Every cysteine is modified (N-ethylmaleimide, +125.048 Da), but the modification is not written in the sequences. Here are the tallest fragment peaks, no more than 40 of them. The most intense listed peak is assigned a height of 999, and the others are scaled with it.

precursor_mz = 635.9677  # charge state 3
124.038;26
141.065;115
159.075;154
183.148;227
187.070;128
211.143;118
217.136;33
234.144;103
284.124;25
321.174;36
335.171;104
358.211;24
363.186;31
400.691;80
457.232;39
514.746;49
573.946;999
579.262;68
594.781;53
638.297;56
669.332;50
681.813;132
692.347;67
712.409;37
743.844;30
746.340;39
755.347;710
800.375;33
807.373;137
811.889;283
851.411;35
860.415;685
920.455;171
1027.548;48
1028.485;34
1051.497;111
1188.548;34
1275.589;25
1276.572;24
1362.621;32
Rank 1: GEPLFSSHMLDLSEESK
ID confidence: confident
Theoretical neutral mass: 1904.8826 Da | Mass error: -0.7 ppm | Share of listed intensity explained: 87% | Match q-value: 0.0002
Labelled peaks:
159.075  a2
183.148  internal PL-CO
187.070  b2
211.143  internal PL
234.144  y2
284.124  b3
358.211  internal PLF
363.186  y3
573.946  y15+++
579.262  y5
594.781  y10++
638.297  y11++
669.332  internal PLFSSH
681.813  y12++
692.347  y6
746.340  y13-H2O++
755.347  y13++
807.373  y7
811.889  y14++
851.411  y15-H2O++
860.415  y15++
920.455  y8
1051.497  y9
1188.548  y10
1275.589  y11
1362.621  y12

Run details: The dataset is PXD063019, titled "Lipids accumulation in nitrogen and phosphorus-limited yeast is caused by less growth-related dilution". The study's record names Yarrowia lipolytica and Rhodotorula toruloides. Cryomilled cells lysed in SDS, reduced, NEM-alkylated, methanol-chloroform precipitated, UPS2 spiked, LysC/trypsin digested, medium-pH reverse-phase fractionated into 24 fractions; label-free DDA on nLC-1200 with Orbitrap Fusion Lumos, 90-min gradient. The proteins had been digested by trypsin. MS2 fragmentation method: HCD.